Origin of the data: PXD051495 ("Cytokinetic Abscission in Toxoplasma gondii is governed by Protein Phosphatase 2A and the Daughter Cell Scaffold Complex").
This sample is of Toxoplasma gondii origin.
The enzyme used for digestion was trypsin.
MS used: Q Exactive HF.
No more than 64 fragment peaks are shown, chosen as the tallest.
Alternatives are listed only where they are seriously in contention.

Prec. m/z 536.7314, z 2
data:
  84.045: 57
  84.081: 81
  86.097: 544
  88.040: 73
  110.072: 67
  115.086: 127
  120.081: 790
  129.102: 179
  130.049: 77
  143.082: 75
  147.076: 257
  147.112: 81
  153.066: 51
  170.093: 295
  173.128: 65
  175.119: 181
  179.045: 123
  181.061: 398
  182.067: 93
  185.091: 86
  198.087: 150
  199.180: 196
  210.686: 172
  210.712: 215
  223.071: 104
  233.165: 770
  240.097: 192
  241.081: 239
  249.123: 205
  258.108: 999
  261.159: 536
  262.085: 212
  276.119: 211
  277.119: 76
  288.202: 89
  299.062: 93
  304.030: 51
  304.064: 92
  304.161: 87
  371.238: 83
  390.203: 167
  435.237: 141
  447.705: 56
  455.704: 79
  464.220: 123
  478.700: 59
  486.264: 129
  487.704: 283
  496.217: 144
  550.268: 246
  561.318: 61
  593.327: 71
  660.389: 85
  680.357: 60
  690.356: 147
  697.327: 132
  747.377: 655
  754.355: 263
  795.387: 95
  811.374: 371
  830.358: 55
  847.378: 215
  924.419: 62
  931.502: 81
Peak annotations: 175.119 = y1+; 288.202 = y2+; 435.237 = y3+; 550.268 = y4+; 697.327 = y5+; 754.355 = y6+; 811.374 = y7+; 262.085 = b2+; 371.238 = y3-CH4SO+; 486.264 = y4-CH4SO+; 690.356 = y6-CH4SO+; 747.377 = y7-CH4SO+; 198.087 = b2-CH4SO+; 86.097 = imm. L/I; 88.040 = imm. D; 120.081 = imm. F
Best hit: NM(ox)GGFDM(ox)IR, probability 99%
Modified residues: oxidation on M2 and oxidation on M7
Elemental formula: C43H69N13O15S2
Calculated mass: 1071.4478 Da
Explained intensity: 34%
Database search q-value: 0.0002
From protein: Pyrophosphate--fructose 6-phosphate 1-phosphotransferase (PFKII, A0A125YKV6)
Location: 193-201
Taxon: Toxoplasma gondii
Stretches of unproven order: N1-M2